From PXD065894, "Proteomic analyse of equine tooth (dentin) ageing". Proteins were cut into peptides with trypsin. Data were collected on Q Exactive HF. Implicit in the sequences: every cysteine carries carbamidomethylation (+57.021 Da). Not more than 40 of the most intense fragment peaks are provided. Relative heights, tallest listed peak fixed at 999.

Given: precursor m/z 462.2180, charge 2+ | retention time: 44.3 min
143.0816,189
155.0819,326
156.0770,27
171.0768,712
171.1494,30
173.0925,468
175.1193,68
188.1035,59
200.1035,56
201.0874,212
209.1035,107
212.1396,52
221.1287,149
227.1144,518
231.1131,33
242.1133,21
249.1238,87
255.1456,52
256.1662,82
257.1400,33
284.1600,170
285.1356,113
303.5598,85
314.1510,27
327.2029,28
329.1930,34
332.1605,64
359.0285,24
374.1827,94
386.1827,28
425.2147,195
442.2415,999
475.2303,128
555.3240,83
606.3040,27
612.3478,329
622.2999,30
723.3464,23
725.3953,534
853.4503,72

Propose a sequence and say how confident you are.
  AETFTFHA: 0.99

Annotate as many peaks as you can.
y2	227.1144
a2	173.0925
b2	201.0874
y4	475.2303
y2-H2O	209.1035
y3	374.1827
y5	622.2999
internal TFH	386.1827
y6	723.3464

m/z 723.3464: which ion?
The peak at m/z 723.3464 is the ion y6, which here means the last 6 residues (TFTFHA), charge 1+.

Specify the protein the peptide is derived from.
Albumin (ALB, P35747), residues 527 to 534 (shared; other genes: 1).

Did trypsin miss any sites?
None were missed.

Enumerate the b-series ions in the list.
b2.